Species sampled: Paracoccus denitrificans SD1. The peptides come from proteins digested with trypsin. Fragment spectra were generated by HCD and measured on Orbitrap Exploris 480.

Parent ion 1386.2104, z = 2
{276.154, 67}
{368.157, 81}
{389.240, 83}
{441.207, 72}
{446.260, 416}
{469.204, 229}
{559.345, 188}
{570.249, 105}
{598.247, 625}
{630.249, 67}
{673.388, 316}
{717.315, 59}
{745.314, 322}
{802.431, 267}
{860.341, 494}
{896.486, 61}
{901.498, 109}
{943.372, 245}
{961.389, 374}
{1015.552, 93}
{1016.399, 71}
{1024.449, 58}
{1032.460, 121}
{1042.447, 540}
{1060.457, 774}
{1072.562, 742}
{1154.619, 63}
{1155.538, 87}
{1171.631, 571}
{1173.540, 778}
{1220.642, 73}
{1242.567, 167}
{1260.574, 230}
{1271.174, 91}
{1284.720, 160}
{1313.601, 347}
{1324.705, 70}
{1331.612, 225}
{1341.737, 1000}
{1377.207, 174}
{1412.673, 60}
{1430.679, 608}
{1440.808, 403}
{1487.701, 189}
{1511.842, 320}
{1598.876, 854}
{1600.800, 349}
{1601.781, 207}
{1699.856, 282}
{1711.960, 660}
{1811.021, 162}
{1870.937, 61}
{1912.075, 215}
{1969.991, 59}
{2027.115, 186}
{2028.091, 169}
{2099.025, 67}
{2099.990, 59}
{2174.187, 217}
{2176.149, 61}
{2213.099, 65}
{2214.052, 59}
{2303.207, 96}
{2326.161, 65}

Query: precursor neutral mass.
With 1.00728 as the proton mass, (m/z − 1.00728) × 2 = 2770.406 Da.

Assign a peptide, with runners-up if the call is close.
TETHEFDTVISAVGIVGNVENLGLEK
How sure: almost certain

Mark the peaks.
y2 = 276.154, y3 = 389.240, y4 = 446.260, y5 = 559.345, y6 = 673.388, y7 = 802.431, y8 = 901.498, y10 = 1072.562, y11 = 1171.631, y12 = 1284.720, y13 = 1341.737, y14 = 1440.808, y15 = 1511.842, y16 = 1598.876, y17 = 1711.960, y18 = 1811.021, y19 = 1912.075, y20 = 2027.115, y21 = 2174.187, y22 = 2303.207, y23 2+ = 1220.642, y24 2+ = 1271.174, b4 = 469.204, b5 = 598.247, b6 = 745.314, b7 = 860.341, b8 = 961.389, b9 = 1060.457, b10 = 1173.540, b11 = 1260.574, b12 = 1331.612, b13 = 1430.679, b14 = 1487.701, b16 = 1699.856, b19 = 1969.991, b20 = 2099.025, b22 = 2326.161, y13-NH3 = 1324.705, b8-H2O = 943.372, b9-H2O = 1042.447, b10-H2O = 1155.538, b11-H2O = 1242.567, b12-H2O = 1313.601, b13-H2O = 1412.673, a4 = 441.207, a5 = 570.249, a6 = 717.315, a9 = 1032.460, precursor-H2O 2+ = 1377.207, int(ETH) = 368.157